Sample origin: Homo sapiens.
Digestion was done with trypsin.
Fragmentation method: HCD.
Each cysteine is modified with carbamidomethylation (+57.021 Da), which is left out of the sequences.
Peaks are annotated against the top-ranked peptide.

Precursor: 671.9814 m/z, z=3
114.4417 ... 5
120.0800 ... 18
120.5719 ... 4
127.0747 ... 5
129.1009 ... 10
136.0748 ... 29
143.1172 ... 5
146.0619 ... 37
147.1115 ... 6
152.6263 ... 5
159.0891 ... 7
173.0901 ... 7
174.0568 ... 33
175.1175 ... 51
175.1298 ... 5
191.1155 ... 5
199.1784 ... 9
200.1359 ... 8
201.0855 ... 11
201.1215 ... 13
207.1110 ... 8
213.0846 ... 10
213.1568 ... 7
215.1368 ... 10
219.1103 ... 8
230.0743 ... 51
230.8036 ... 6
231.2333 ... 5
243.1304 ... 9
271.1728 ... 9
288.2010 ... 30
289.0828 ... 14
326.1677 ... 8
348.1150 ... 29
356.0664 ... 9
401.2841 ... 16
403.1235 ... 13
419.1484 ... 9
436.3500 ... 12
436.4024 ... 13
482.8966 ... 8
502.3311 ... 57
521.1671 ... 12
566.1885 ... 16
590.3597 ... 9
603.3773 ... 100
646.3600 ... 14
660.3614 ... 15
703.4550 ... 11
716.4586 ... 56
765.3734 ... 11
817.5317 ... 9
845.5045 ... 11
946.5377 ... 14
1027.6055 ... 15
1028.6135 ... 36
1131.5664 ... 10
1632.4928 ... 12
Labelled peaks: y5 603.38, y4 502.33, y6 716.46, y1 175.12, y2 288.20, Y immonium 136.07, y3 401.28, y7 845.50, y2-NH3 271.17
Likeliest peptide: (carb)-MDNYADLSDTELTTLLR
Assignment confidence: highly likely
Other candidates: none close
Theoretical neutral mass: 2012.9361 Da | Bond coverage: 7 of 16 | Taxon: Homo sapiens | Observed mass: 2012.922 Da | Residues whose order the peaks leave open: M1-T10